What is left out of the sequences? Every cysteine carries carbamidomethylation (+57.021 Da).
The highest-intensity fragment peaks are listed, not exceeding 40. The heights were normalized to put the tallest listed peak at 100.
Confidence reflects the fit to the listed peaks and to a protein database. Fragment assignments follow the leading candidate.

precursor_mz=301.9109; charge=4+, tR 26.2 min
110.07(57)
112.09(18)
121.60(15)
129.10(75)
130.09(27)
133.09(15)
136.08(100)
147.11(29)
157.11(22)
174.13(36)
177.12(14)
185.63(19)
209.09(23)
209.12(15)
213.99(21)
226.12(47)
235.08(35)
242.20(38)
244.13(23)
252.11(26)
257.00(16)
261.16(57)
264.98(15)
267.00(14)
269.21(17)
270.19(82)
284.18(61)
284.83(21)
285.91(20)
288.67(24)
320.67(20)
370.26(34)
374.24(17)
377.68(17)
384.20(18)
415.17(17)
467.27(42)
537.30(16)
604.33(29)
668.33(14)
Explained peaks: y1 = 147.11, y2 = 261.16, y3 = 374.24, y4 = 537.30, b2 = 270.19, b3(2+) = 209.12, b5 = 668.33, y1-18 = 129.10, y1-17 = 130.09, y2-17 = 244.13, b4-64 = 467.27, b5-64 = 604.33, a2 = 242.20, p-64(4+) = 285.91, internal NHY = 415.17, immonium H = 110.07, immonium R-17 = 112.09, immonium Y = 136.08
Top candidate: RLM(ox)NHYINK
Chance of being right: 0.99
Close rivals: none close
Mods: oxidation on M3
Molecular formula: C52H85N17O14S
Calculated monoisotopic mass: 1203.6183 Da
Precursor mass error: -3.1 ppm
Share of listed intensity explained: 56%
Bond coverage: 6 of 8
Taxon: Homo sapiens
Measured neutral mass: 1203.614 Da
Stretches of unproven order: R1-L2, N4-H5

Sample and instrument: Sample origin: Homo sapiens. The proteins underwent trypsin digestion. Peptide fragmentation: HCD.